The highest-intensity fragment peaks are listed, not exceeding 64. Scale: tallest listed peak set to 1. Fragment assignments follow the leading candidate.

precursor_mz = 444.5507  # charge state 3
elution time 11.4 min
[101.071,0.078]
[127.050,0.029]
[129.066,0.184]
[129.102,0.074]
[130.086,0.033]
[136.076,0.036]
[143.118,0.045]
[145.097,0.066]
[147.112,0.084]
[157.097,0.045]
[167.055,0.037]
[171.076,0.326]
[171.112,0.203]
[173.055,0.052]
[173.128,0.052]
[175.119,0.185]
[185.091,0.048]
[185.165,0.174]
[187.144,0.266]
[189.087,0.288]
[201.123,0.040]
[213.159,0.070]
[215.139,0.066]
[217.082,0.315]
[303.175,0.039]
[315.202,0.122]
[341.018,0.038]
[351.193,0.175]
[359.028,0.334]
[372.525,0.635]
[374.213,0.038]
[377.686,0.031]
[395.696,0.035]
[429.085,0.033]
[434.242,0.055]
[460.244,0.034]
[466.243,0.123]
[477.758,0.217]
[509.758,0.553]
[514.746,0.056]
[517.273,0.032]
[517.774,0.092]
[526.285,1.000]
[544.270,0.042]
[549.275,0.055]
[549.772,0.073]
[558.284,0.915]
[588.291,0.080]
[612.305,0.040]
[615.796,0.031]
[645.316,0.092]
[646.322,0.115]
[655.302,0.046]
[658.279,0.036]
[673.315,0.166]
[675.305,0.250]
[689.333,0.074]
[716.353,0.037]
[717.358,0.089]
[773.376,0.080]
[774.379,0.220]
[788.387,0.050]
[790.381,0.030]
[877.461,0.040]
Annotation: 175.119 y(1) +R, 466.243 y(7)++, 509.758 y(8)++ +S, 558.284 y(9)++ +P, 372.525 y(9)+++, 615.796 y(10)++ +D, 217.082 b(2) +TD, 514.746 b(9)++, 612.305 y(5)-CH4SO, 434.242 y(7)-CH4SO++, 477.758 y(8)-CH4SO++, 526.285 y(9)-CH4SO++, 549.275 y(9)-H2O++, 549.772 y(9)-NH3++, 189.087 a(2), 101.071 Q immonium
Possible sequences:
- TDPSVRPM(+15.99)QER - very high, 99%
PTMs: oxidation on M8 | Formula: C53H90N18O20S | Error: +0.2 ppm | Explained intensity: 51% | Source protein: OCIA domain-containing protein 1 (Ociad1, Q5E948) | Position in protein: 220-230 | Taxon: Bos taurus | Neutral mass: 1330.630 Da | Stretches of unproven order: V5-Q9

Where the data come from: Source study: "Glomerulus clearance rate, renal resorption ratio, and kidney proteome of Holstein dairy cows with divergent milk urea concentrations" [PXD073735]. Biological source: Bos taurus. Sample details: strain: German Holstein; material: kidney cortex and medulla; medium: total mixed ration, 15% crude protein. Protease used: trypsin. The measurements were made on Q Exactive HF.